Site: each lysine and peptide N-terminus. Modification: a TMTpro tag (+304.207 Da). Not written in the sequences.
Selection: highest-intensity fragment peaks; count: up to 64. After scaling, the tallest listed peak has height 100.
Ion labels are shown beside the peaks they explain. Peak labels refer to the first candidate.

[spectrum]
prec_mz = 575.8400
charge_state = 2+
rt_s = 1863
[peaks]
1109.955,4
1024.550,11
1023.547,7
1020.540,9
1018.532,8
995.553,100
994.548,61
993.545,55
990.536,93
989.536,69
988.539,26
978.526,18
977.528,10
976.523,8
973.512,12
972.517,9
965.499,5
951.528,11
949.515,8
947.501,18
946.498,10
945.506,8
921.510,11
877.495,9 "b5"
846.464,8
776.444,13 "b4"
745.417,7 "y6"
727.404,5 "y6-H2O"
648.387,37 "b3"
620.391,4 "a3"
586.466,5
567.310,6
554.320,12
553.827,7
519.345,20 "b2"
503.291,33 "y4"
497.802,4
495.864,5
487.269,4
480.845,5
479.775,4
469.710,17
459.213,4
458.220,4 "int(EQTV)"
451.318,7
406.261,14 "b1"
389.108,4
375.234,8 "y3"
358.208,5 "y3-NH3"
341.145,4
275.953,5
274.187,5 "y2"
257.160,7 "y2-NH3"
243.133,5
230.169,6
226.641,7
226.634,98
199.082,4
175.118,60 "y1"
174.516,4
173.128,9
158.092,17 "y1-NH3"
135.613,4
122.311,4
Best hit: TLEQTVR (99%)
Error: -2.1 ppm
Share of listed intensity explained: 23%
Backbone bonds with an ion: 6 of 6
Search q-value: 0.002
Species: Mus musculus
Observed mass: 1149.665 Da
Order not shown by the fragments: none

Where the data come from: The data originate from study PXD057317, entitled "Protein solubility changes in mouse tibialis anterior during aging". The analysed material came from Mus musculus. Experimental condition: material: tibialis anterior muscle; fraction: 54. The protease here was trypsin. Precursors were fragmented using HCD; instrument: Orbitrap Exploris 480.